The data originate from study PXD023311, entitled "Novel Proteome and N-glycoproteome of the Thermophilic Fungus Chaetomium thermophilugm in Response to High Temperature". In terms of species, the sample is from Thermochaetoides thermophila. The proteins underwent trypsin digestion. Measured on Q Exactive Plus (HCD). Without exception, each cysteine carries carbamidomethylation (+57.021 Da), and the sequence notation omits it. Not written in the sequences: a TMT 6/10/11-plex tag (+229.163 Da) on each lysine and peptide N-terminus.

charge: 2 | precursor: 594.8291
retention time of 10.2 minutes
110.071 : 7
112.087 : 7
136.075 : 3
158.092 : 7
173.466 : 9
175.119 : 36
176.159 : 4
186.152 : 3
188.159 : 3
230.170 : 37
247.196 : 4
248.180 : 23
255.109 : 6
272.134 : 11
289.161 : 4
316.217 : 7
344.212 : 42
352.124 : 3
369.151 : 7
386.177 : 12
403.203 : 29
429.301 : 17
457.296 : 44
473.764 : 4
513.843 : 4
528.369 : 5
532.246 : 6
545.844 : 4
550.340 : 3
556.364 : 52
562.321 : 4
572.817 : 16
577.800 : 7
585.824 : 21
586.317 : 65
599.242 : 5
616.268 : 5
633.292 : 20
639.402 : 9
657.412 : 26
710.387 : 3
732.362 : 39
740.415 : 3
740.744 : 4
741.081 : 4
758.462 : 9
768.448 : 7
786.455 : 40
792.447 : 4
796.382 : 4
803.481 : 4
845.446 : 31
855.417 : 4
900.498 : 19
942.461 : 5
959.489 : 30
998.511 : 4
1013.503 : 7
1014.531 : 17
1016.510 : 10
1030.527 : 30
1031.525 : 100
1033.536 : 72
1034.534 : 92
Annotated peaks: y1 +R (175.12), y2 +N (289.16), y3 +N (403.20), y4 +E (532.25), y5 +T (633.29), y6 +V (732.36), y7 +I (845.45), b1 +N (344.21), b2 +I (457.30), b3 +V (556.36), b4 +T (657.41), b5 +E (786.46), b6 +N (900.50), b7 +N (1014.53), y1-NH3 (158.09), y2-NH3 (272.13), y3-NH3 (386.18), y5-NH3 (616.27), b4-H2O (639.40), b5-H2O (768.45), a1 (316.22), a2 (429.30), a3 (528.37), a5 (758.46), precursor-H2O²⁺ (585.82), precursor-NH3²⁺ (586.32), immonium R-NH3 (112.09), intact tag (230.17)
Candidates, best first:
- NIVTENNR | confident, 99%
Chemical formula: C46[13C]4H86N15[15N]O17
Monoisotopic mass: 1187.6461 Da
Mass error: -2.1 ppm
Intensity explained: 55%
Backbone bonds with an ion: 7 of 7
Source protein: ABC transporter domain-containing protein (CTHT_0043490, G0S8U8)
Residues: 450-457
Protein's organism: Chaetomium thermophilum
Measured neutral mass: 1187.644 Da